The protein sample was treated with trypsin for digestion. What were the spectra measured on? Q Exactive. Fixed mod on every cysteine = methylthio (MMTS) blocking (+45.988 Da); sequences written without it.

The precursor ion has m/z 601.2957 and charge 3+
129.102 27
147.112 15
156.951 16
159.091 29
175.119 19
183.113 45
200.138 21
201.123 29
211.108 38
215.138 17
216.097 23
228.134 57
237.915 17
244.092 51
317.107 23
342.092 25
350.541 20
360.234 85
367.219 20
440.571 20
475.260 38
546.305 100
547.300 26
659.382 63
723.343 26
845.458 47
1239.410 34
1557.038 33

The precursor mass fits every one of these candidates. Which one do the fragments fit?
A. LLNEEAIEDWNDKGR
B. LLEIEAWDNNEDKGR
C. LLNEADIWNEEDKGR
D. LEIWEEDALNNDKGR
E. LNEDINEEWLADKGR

E, i.e. LNEDINEEWLADKGR.

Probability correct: 99%
Annotated peaks:
| m/z | ion |
|---|---|
| 159.091 | immonium W |
| 175.119 | y1 |
| 200.138 | a2 |
| 211.108 | b2-NH3 |
| 216.097 | int(NE-CO) |
| 228.134 | b2 |
| 244.092 | int(NE) |
| 360.234 | y3 |
| 475.260 | y4 |
| 546.305 | y5 |
| 659.382 | y6 |
| 723.343 | y12^2 |
| 845.458 | y7 |